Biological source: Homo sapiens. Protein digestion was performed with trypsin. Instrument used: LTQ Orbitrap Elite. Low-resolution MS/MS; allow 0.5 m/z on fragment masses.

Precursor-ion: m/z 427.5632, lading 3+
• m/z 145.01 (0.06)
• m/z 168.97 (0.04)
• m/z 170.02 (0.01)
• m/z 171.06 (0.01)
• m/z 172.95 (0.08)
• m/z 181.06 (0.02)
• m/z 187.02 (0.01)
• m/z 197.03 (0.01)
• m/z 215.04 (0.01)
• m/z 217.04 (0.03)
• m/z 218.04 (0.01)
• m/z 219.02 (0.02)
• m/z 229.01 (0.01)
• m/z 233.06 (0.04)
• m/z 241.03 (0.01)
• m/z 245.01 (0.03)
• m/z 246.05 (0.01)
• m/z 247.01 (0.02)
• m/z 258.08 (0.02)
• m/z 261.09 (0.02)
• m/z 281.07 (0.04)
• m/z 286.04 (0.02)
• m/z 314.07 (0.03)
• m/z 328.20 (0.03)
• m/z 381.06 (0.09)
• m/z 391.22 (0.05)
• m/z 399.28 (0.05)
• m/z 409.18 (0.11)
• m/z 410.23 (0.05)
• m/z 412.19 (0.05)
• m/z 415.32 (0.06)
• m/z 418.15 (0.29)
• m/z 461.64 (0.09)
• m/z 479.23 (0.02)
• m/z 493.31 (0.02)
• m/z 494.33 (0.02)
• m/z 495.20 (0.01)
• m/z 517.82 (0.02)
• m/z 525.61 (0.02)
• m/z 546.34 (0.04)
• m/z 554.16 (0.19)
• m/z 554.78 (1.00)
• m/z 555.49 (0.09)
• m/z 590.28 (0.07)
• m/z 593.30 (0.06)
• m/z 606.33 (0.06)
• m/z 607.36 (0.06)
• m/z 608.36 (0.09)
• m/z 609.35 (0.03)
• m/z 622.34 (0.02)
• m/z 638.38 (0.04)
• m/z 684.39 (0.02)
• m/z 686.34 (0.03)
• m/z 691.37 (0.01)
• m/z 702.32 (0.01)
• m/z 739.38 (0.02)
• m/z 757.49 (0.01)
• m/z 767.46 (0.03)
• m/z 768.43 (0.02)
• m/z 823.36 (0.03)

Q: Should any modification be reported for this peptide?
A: Yes, specifically a SILAC label on K8 and a SILAC label on K10.

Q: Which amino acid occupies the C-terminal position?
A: The residue is lysine (K).

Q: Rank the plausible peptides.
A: TAWVFDDK(+4)YK(+4)
Match confidence: 0.99
Alternatives: none

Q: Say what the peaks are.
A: 554.78 is y8++, 418.15 is b7++, 409.18 is b7-H2O++, 461.64 is y7++, 172.95 is b2, 590.28 is y9++, 145.01 is a2, 412.19 is y6++, 314.07 is y2, 823.36 is y6

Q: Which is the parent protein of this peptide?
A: Eukaryotic translation initiation factor 2 subunit 1 (EIF2S1, P05198), residues 134 to 143.

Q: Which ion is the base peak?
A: m/z 554.78, ion y8++, the last 8 residues (WVFDDKYK), charge 2+.